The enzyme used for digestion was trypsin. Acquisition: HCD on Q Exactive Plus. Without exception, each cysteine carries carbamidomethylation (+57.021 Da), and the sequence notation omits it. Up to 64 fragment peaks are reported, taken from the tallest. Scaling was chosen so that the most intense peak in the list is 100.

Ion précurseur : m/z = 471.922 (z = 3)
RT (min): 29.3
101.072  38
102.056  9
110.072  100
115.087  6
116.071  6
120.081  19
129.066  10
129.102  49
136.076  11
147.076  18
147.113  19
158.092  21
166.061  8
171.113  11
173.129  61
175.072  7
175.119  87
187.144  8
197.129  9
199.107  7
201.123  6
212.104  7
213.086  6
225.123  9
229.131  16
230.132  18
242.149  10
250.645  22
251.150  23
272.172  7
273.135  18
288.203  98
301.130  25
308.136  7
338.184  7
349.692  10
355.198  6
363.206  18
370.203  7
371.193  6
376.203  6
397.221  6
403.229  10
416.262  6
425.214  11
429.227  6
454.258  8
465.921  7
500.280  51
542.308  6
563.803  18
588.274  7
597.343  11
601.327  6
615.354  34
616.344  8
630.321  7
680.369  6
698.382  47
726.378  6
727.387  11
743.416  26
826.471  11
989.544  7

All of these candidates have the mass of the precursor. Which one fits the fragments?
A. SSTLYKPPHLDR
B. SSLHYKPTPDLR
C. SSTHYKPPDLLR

Answer B: SSLHYKPTPDLR.

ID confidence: near certain
Peak annotations: 110.072 = H immonium; 136.076 = Y immonium; 147.076 = a2; 158.092 = y1-NH3; 171.113 = internal-PT-CO; 173.129 = internal-SL-CO; 175.072 = b2; 175.119 = y1; 199.107 = internal-PT; 201.123 = internal-SL; 213.086 = internal-PD; 250.645 = y4^2; 251.150 = internal-LH; 273.135 = internal-HY-CO; 288.203 = y2; 301.130 = internal-HY; 338.184 = internal-SLH; 349.692 = y6^2; 376.203 = y9^3; 397.221 = a4; 403.229 = y3; 425.214 = b4; 429.227 = internal-HYK; 465.921 = precursor-H2O^3; 500.280 = y4; 542.308 = internal-LHYK; 563.803 = y9^2; 588.274 = b5; 601.327 = y5; 680.369 = y6-H2O; 698.382 = y6; 826.471 = y7; 989.544 = y8